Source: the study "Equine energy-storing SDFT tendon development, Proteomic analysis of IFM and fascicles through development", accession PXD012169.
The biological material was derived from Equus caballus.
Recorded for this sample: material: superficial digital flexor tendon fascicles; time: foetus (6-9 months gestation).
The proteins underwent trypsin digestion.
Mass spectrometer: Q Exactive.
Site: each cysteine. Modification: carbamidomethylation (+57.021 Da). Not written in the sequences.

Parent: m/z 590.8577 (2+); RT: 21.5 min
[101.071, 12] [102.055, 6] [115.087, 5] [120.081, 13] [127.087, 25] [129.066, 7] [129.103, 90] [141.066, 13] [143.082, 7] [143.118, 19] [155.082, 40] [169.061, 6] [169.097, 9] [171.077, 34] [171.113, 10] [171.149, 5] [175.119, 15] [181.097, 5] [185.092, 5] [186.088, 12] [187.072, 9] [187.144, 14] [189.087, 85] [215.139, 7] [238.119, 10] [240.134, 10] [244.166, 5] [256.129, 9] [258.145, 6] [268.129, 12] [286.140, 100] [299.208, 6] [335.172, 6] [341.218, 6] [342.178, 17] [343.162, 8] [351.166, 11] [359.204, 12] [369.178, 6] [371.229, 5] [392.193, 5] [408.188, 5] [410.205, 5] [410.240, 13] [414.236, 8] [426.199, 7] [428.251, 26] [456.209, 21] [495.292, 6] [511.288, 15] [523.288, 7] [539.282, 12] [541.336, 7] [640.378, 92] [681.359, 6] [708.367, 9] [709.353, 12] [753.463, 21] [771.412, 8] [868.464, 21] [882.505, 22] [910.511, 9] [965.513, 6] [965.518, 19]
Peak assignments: 175.119 y1 +R, 359.204 y3 +PS, 640.378 y6 +PAI, 753.463 y7 +I, 882.505 y8 +E, 171.113 b2 +GL, 299.208 b3 +K, 428.251 b4 +E, 541.336 b5 +I, 342.178 y3-NH3, 410.240 b4-H2O, 495.292 b10-NH3^2, 143.118 a2, 371.229 int. LKE, 102.055 imm(E)
Top hit: GLKEIPAIPSR
ID confidence: confident, 99%
Molecular formula: C53H93N15O15 | Mass error: +2.8 ppm | Backbone bonds with an ion: 6 of 10 | Protein match: Keratocan (KERA, A0A9L0T7N8) | Protein positions: 99-109 | Neutral mass: 1179.701 Da | Residues whose order the peaks leave open: G1-L2, P6-I8, P9-S10